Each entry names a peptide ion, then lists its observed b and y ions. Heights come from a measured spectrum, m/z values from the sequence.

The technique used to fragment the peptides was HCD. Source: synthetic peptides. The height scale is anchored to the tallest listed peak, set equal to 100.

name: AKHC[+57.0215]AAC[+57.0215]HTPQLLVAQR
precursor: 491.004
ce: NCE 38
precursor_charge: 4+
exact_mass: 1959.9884
MZ	Int. %	annotation
113.07	1	b3+++
175.12	30	y1
200.14	6	b2
237.15	1	y4++
284.64	1	b5++
303.18	11	y2
337.20	4	b3
374.21	66	y3
378.84	3	b10+++
421.52	1	b11+++
468.70	11	b8++
473.28	100	y4
519.22	21	b9++
567.75	4	b10++
568.27	6	b5
586.37	32	y5
631.78	20	b11++
639.30	3	b6
688.32	5	b12++
699.45	8	y6
799.33	3	b7
936.39	4	b8
1037.44	8	b9

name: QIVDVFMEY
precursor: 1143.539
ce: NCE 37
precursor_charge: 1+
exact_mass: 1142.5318
MZ	Int. %	annotation
182.08	8	y1
242.15	100	b2
341.22	24	b3
442.16	4	y3
456.25	75	b4
555.31	15	b5

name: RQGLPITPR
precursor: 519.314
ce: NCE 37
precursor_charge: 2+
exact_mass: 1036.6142
MZ	Int. %	annotation
175.12	100	y1
228.14	6	b4++
272.17	42	y2
276.67	36	b5++
285.17	9	b2
342.19	9	b3
373.22	15	y3
383.73	9	b7++
432.26	6	b8++
455.27	65	b4
486.30	4	y4
552.33	6	b5
583.36	68	y5
665.41	61	b6
696.44	9	y6
753.46	54	y7
766.46	69	b7
863.51	20	b8
881.52	72	y8

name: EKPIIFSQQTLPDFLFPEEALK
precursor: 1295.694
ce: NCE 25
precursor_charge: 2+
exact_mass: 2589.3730
MZ	Int. %	annotation
258.14	3	b2
331.23	8	y3
460.28	6	y4
468.28	9	b4
581.37	16	b5
686.37	80	y6
728.43	13	b6
815.47	7	b7
833.44	28	y7
943.52	9	b8
946.52	6	y8
1071.58	14	b9
1093.59	15	y9
1166.10	6	b20++
1167.12	39	y20++
1172.63	11	b10
1208.62	3	y10
1222.64	3	b21++
1231.17	4	y21++
1285.72	62	b11
1305.67	100	y11
1418.76	13	y12
1497.79	9	b13
1519.80	15	y13
1647.86	9	y14
1757.95	5	b15
1775.92	3	y15
1862.95	8	y16
1905.02	15	b16

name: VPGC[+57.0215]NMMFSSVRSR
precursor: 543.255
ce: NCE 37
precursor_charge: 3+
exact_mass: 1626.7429
MZ	Int. %	annotation
175.12	14	y1
197.13	4	b2
254.15	1	b3
262.15	4	y2
346.20	1	y6++
419.73	5	y7++
485.25	10	y8++
550.77	11	y9++
607.79	18	y10++
687.81	29	y11++
691.38	4	y6
716.32	100	y12++
764.84	20	y13++
838.45	5	y7
969.49	1	y8

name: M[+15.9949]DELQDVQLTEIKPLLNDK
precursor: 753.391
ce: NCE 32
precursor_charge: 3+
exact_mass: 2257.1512
MZ	Int. %	annotation
147.11	12	y1
262.14	12	y2
263.07	79	b2
350.21	1	y6++
376.18	22	y3
392.11	89	b3
414.25	2	y7++
470.79	2	y8++
489.27	14	y4
505.20	17	b4
535.32	3	y9++
585.84	14	y10++
602.35	5	y5
633.25	4	b5
642.38	13	y11++
699.40	100	y6
706.41	16	y12++
748.28	10	b6
755.95	15	y13++
813.46	33	y14++
827.50	34	y7
847.35	6	b7
877.49	25	y15++
934.03	16	y16++
940.58	21	y8
975.41	4	b8
998.55	6	y17++
1056.07	4	y18++
1069.63	20	y9
1088.49	2	b9
1170.67	44	y10
1283.76	23	y11
1411.82	11	y12
1510.88	2	y13
1625.91	3	y14

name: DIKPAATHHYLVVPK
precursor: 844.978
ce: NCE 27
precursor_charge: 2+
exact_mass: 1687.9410
MZ	Int. %	annotation
147.11	5	y1
244.17	100	y2
343.23	20	y3
442.30	3	y4
454.27	3	b4
486.26	3	b9++
525.30	3	b5
567.79	7	b10++
596.34	3	b6
624.33	23	b11++
666.87	63	y12++
673.86	44	b12++
718.45	5	y6
723.40	32	b13++
730.92	32	y13++
787.46	17	y14++
834.45	6	b8
855.51	5	y7
971.51	4	b9
992.57	8	y8
1093.62	9	y9
1134.57	6	b10
1164.65	4	y10
1235.69	5	y11
1247.65	8	b11
1332.74	86	y12
1346.72	32	b12
1445.79	73	b13
1460.84	3	y13

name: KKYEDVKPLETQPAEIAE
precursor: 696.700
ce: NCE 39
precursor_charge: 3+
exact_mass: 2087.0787
MZ	Int. %	annotation
129.10	48	b2++
148.06	100	y1
219.10	66	y2
257.20	14	b2
332.18	2	y3
420.26	5	b3
549.30	7	b4
615.84	6	b10++
629.31	2	y6
664.33	15	b5
666.36	10	b11++
712.89	6	y13++
730.39	21	b12++
763.40	26	b6
770.40	2	y14++
778.92	2	b13++
814.44	5	b14++
878.96	3	b15++
891.49	15	b7
988.55	2	b8
1101.63	2	b9
1230.67	3	b10
1331.72	2	b11
1459.78	2	b12

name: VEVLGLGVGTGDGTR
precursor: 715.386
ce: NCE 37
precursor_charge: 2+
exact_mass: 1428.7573
MZ	Int. %	annotation
175.12	9	y1
229.12	100	b2
276.17	1	y2
328.19	27	b3
333.19	51	y3
441.27	1	b4
448.22	1	y4
498.29	3	b5
505.24	6	y5
606.28	6	y6
663.31	37	y7
668.40	1	b7
762.37	13	y8
819.40	63	y9
932.48	16	y10
989.50	61	y11
1102.59	26	y12
1201.65	9	y13
1330.70	1	y14

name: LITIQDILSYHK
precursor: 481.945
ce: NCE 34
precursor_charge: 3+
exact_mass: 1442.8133
MZ	Int. %	annotation
147.11	23	y1
227.18	54	b2
284.17	54	y2
324.18	10	y5++
328.22	12	b3
441.31	8	b4
447.24	25	y3
502.26	38	y8++
534.27	86	y4
558.81	16	y9++
609.33	25	y10++
647.35	91	y5
649.36	5	b11++
665.87	4	y11++
684.39	13	b6
760.44	34	y6
875.46	75	y7
1003.52	100	y8
1116.60	10	y9

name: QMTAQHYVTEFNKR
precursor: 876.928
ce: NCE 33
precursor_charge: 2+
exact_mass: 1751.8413
MZ	Int. %	annotation
175.12	37	y1
260.11	17	b2
303.21	7	y2
361.15	11	b3
417.26	8	y3
432.19	11	b4
560.25	6	b5
564.33	23	y4
597.31	30	y9++
661.34	4	y10++
693.37	15	y5
696.85	10	y11++
697.31	11	b6
747.38	25	y12++
794.42	49	y6
812.90	9	y13++
893.48	68	y7
959.44	4	b8
1056.55	100	y8
1189.53	2	b10
1193.61	80	y9
1321.66	25	y10
1392.70	12	y11
1493.75	15	y12